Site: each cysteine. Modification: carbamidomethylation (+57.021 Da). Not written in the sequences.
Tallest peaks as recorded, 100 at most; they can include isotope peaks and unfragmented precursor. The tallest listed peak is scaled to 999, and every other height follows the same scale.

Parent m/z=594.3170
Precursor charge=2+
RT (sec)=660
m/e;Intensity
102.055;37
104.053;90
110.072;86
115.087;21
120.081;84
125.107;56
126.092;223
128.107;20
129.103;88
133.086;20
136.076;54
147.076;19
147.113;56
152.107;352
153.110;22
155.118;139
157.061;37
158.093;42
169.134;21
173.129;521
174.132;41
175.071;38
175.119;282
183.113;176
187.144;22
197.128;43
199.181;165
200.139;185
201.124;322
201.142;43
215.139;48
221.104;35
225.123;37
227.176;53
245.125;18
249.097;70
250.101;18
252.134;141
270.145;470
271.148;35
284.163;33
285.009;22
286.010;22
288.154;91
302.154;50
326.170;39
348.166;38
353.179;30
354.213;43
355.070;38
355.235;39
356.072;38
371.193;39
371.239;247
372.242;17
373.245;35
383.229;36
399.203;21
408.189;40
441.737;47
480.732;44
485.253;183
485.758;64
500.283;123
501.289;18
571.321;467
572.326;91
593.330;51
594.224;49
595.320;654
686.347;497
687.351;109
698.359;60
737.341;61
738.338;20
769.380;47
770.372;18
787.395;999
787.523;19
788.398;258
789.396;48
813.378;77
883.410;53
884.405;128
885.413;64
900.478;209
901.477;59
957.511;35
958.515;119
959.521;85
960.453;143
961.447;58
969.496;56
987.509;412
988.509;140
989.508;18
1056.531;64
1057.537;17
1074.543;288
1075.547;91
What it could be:
1. LSSLTDAEK[Crotonyl]R (prob. 99%)
Chemical formula: C50H86N14O19 | Calculated mass: 1186.6194 Da | Matched intensity: 62% | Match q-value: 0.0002 | Observed mass: 1186.619 Da | Residues the ladder does not order: none
Fragment annotation:
E immonium	102.055
internal-SS-28	147.076
internal-SS-18	157.061
y1-17	158.093
a2	173.129
a2 iso1	174.132
internal-SS	175.071
y1	175.119
b2-18	183.113
internal-LT-28	187.144
internal-LT-18	197.128
b2	201.124
internal-LT	215.139
b3-18	270.145
b3-18 iso1	271.148
b3	288.154
internal-EK[Crotonyl]	326.170
y2-17	354.213
y2	371.239
y2 iso1	372.242
b4-18	383.229
y7-18(2+)	441.737
y8-18(2+)	485.253
y8-18(2+) iso1	485.758
y3	500.283
y3 iso1	501.289
y4	571.321
y4 iso1	572.326
y5	686.347
y5 iso1	687.351
y6-18	769.380
y6-17	770.372
y6	787.395
y6 iso1	788.398
y6 iso2	789.396
y7	900.478
y7 iso1	901.477
y8-18	969.496
y8	987.509
y8 iso1	988.509
y8 iso2	989.508
y9-18	1056.531
y9-18 iso1	1057.537
y9	1074.543
y9 iso1	1075.547

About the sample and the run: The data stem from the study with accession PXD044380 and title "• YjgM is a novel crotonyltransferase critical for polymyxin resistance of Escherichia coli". This one is from Escherichia coli. Protein digestion was performed with trypsin. Acquired on Q Exactive with HCD.